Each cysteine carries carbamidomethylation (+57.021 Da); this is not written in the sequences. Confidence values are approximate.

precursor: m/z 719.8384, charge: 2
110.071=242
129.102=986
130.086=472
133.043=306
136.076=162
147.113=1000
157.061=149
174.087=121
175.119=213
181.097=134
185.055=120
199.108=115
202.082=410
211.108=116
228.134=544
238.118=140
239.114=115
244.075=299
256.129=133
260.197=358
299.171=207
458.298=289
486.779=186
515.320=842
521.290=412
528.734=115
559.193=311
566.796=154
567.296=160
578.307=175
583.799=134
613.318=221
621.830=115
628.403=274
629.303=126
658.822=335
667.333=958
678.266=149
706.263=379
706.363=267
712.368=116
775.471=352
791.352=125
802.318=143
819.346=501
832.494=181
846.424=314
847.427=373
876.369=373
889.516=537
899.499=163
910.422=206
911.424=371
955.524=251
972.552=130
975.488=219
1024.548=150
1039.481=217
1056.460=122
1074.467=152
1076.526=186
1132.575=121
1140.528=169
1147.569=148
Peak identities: 175.119 y1, 578.307 y5, 706.363 y7, 910.422 y9, 228.134 b2, 299.171 b3, 846.424 y9-CH4SO, 211.108 b2-NH3
ID: INATQ[Deamidated]GM[Oxidation]GAFNAAR
Probability: 85%
Calculated monoisotopic mass: 1437.6671 Da
Precursor mass error: -3.3 ppm
Explained intensity: 12%
Bonds covered: 6 of 13
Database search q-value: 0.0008
Neutral mass: 1437.662 Da
Residues whose order the peaks leave open: I1-N2, T4-Q5, G6-M7, G8-A9, F10-A13

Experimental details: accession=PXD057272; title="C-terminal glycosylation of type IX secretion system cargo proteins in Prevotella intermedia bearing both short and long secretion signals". Biological source: Prevotella intermedia ATCC 25611 = DSM 20706. The sample: strain: ATCC 25611; medium: brain-heart infusion and tryptic soy broth with hemin, vitamin K and cysteine; time: 24 h growth. The sample was digested using trypsin. Measured on Orbitrap Fusion Lumos.